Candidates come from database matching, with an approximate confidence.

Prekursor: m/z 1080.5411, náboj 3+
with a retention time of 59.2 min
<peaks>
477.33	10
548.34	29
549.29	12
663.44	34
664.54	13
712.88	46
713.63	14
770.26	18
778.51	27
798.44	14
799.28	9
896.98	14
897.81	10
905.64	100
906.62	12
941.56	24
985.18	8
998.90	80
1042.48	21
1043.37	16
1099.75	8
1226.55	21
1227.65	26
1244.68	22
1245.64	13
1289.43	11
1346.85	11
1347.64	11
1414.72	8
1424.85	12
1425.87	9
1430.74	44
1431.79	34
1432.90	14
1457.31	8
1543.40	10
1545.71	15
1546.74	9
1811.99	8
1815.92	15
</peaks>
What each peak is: {"y2 +TK[TMT6plex]": 477.33, "y3 +A": 548.34, "y4 +D": 663.44, "y5 +D": 778.51, "y6 +Y": 941.56, "y7 +T": 1042.48, "y8 +W[Oxidation]": 1244.68, "y10 +GE": 1430.74, "y11 +D": 1545.71, "y14 +NGV": 1815.92, "b8": 1424.85, "b8^2+": 712.88, "b9^2+ +N": 770.26, "b10^2+ +G": 798.44, "b12^2+ +VD": 905.64, "b14^2+ +GE": 998.90, "b15^2+ +W[Oxidation]": 1099.75, "b18^2+ +TYD": 1289.43, "b19^2+ +D": 1346.85, "y8-NH3": 1227.65, "y3 iso1": 549.29, "y4 iso1": 664.54, "y7 iso1": 1043.37, "y8 iso1": 1245.64, "b8 iso1": 1425.87, "y10 iso1": 1431.79, "y11 iso1": 1546.74}
Candidates, best first:
  [TMT6plex]-VFK[TMT6plex]QYANDNGVDGEW[Oxidation]TYDDATK[TMT6plex] (confidence 90%)
PTMs: a TMT 6/10/11-plex tag on the N-terminus, a TMT 6/10/11-plex tag on K3, oxidation on W15 and a TMT 6/10/11-plex tag on K22
Molecular formula: C136[13C]12H218N31[15N]3O47
Theoretical neutral mass: 3238.6027 Da
Precursor mass error: -0.4 ppm
Bonds covered: 12 of 21
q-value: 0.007
Species: Streptococcus sp.

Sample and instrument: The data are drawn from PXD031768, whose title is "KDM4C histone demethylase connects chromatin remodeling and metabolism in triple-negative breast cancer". The biological material was derived from Homo sapiens. The sample: extract: KDM4C chromatin immunoprecipitation (RIME). Enzyme: trypsin. Fragmentation: CID; instrument: LTQ Orbitrap Velos. Expect fragment mass errors of up to 0.5 m/z.